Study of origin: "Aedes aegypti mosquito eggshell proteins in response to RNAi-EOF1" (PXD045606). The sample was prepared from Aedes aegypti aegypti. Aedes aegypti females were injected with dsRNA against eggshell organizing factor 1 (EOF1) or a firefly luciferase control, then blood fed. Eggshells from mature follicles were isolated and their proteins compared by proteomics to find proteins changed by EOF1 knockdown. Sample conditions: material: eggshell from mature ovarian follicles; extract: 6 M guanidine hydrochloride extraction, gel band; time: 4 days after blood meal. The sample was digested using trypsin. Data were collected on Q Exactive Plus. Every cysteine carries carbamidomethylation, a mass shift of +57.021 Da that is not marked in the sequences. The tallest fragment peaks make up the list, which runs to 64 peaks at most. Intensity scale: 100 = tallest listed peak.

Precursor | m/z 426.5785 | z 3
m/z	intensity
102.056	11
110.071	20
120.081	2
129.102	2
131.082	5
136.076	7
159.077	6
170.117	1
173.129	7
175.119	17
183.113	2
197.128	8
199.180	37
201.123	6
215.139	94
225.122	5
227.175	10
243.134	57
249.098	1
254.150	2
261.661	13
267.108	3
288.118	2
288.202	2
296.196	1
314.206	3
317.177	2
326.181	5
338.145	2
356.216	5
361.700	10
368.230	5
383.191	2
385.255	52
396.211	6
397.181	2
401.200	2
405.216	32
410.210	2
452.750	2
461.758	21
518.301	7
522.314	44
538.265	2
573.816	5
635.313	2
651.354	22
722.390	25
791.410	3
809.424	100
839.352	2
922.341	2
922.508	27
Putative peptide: IELLSAEHPIR (99%)
Theoretical neutral mass: 1276.7139 Da | Backbone bonds with an ion: 9 of 10 | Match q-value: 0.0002 | Species: Aedes aegypti
Annotated peaks:
ion	m/z
imm(E)	102.056
imm(H)	110.071
int SA-CO	131.082
int SA	159.077
int LS-CO	173.129
y1	175.119
int LS-H2O	183.113
int LL-CO	199.180
int LS	201.123
a2	215.139
b2-H2O	225.122
int LL	227.175
b2	243.134
int EH-H2O	249.098
y4++	261.661
int EH	267.108
int SAE	288.118
y2	288.202
int LLS-H2O	296.196
int LLS	314.206
y5-H2O++	317.177
y5++	326.181
int AEH	338.145
b3	356.216
y6++	361.700
y3-NH3	368.230
y3	385.255
y7-H2O++	396.211
int LSAE	401.200
y7++	405.216
y8-H2O++	452.750
y8++	461.758
y9++	518.301
y4	522.314
y10-H2O++	573.816
y5	651.354
y6	722.390
y7-H2O	791.410
y7	809.424
y8	922.508